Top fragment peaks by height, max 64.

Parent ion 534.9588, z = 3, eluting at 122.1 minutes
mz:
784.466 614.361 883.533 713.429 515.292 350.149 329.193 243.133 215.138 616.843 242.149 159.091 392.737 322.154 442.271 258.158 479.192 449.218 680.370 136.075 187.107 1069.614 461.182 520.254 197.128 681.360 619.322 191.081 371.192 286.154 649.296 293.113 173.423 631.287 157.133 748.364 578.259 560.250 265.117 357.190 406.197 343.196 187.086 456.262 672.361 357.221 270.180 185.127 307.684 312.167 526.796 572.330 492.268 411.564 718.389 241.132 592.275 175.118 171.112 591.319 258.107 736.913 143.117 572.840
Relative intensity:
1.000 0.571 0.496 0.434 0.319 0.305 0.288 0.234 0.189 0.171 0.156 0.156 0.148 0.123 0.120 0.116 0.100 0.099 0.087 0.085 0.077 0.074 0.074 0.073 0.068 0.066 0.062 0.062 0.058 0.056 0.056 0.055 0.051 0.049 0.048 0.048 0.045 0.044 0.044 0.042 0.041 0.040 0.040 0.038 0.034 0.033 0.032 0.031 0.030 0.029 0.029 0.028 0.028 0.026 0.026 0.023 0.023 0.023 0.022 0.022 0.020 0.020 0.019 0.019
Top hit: GALEYWVAVVK(+58.01)PGR, medium, 75%
Observed mass: 1601.855 Da
Fragment annotation: 784.466 y7, 614.361 y5, 883.533 y8, 713.429 y6, 515.292 y4, 350.149 internal YW, 329.193 y3, 243.133 internal LE, 215.138 internal LE-CO, 616.843 y10^2+, 242.149 b3, 159.091 W immonium, 392.737 y7^2+, 322.154 internal YW-CO, 442.271 y8^2+, 258.158 internal WV-CO, 479.192 internal EYW, 449.218 internal YWV, 136.075 Y immonium, 1069.614 y9, 461.182 internal EYW-H2O, 520.254 internal YWVA, 681.360 y11^2+, 371.192 b4, 286.154 internal WV, 293.113 internal EY, 157.133 internal AL-CO, 578.259 internal EYWV, 265.117 internal EY-CO, 357.190 internal WVA, 406.197 internal LEY, 343.196 a4, 456.262 internal WVAV, 672.361 y11-H2O^2+, 357.221 y6^2+, 270.180 internal VAV, 185.127 internal AL, 307.684 y5^2+, 312.167 y3-NH3, 526.796 y9-NH3^2+, 492.268 y12^3+, 592.275 internal LEYW, 175.118 y1, 171.112 internal VA, 143.117 internal VA-CO

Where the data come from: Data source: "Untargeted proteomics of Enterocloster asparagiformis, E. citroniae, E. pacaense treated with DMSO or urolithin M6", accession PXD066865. Digestion was done with trypsin. For these measurements the instrument was Orbitrap Fusion.